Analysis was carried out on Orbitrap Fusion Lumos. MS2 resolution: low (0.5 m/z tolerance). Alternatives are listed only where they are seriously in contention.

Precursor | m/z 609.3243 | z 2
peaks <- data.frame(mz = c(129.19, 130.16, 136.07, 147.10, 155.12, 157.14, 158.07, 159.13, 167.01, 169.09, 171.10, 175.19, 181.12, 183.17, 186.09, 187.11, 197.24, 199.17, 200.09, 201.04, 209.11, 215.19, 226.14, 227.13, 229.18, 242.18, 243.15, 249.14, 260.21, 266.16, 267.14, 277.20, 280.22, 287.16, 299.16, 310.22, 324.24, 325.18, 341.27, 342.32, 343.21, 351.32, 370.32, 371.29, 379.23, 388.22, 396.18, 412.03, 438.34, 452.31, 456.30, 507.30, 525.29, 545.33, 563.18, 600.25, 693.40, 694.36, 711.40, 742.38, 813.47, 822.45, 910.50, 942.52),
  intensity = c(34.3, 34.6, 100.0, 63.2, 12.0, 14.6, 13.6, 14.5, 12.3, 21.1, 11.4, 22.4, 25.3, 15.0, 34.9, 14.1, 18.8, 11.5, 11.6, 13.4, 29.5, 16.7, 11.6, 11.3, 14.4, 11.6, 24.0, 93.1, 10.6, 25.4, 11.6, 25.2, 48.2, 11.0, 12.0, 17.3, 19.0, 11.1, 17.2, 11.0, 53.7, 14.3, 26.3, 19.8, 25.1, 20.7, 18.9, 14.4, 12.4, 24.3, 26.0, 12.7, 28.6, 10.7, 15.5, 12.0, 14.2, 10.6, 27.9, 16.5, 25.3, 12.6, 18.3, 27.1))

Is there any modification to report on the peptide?
Yes; ammonia loss on the N-terminus.

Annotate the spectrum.
ion	m/z
y1	147.10
y2	260.21
y3	388.22
y4	525.29
y5	711.40
y7	910.50
b2	209.11
b4	379.23
y1-H2O	129.19
y2-H2O	242.18
y2-NH3	243.15
y6-NH3	822.45
a2	181.12
a3	280.22
b5 or y4-H2O	507.30
b6 or y5-H2O	693.40
parent-H2O²⁺	600.25
imm(W)	159.13

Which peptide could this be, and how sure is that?
(-17.03)-QPVAQWHQLK - firm

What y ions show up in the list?
y1, y2, y3, y4, y5 and y7.

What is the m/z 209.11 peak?
m/z 209.11 is due to b2, that is, the first 2 residues (QP), charge 1+.

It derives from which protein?
Synaptotagmin-7 (Syt7, Q9R0N7), residues 393 to 402.

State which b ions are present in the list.
b2 and b4.